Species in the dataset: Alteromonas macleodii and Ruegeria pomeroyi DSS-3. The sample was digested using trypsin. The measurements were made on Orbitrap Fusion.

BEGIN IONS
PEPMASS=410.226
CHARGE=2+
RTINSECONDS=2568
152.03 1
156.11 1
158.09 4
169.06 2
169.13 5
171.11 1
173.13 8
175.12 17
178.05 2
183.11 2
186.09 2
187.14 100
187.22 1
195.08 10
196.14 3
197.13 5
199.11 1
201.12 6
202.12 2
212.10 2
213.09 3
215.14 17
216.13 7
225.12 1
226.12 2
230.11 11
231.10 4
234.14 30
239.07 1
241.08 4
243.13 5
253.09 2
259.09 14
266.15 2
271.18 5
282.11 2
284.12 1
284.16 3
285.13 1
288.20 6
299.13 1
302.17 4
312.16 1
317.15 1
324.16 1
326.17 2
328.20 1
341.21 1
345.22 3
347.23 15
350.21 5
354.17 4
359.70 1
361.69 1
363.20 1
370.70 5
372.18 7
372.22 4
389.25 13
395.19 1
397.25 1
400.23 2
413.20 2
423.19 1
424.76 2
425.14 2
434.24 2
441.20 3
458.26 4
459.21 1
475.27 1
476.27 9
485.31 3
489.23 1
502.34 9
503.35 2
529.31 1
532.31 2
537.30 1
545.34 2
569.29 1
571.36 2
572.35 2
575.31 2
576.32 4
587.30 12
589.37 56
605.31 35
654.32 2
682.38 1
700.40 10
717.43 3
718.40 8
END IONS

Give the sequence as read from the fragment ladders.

The precursor has m/z 410.226 and charge 2+, which gives a neutral mass of 818.437 Da.

y series (read from the C-terminus; start 19.018, water plus a proton):
y2 234.14: +215.12 = tentatively K + S, order unknown
y3 347.23: +113.09 = L/I
y4 476.27: +129.04 = E
y5 605.31: +129.04 = E
y6 718.40: +113.09 = L/I
Subtracting the last y ion from MH+: 101.04 = T

Combined: TLEEL[215.12 Da]. These steps give only the mass of each gap. L is written for L/I.

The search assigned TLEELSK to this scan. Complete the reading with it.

Gap 215.12 -> SK (215.127)
Peptide mass: 818.439 Da (calculated).

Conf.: almost certain, 99%
Interpreted peaks:
- 173.13: int. LS-28
- 183.11: int. LS-18
- 187.14: a2
- 197.13: b2-18
- 201.12: int. LS
- 215.14: b2
- 216.13: y2-18
- 225.12: int. LE-18
- 231.10: int. EE-28
- 234.14: y2
- 241.08: int. EE-18
- 243.13: int. LE
- 259.09: int. EE
- 326.17: b3-18
- 347.23: y3
- 354.17: int. LEE-18
- 359.70: y6^2
- 372.18: int. LEE
- 458.26: y4-18
- 459.21: int. EELS
- 476.27: y4
- 587.30: y5-18
- 605.31: y5
- 718.40: y6
Apparently also in the isolation window: TQSLTIR, charge 2, m/z 409.74; its peaks: y1 175.12, b2 230.11, y2 288.20, b3 317.15, y3 389.25, y4 502.34, y5 589.37, y6 717.43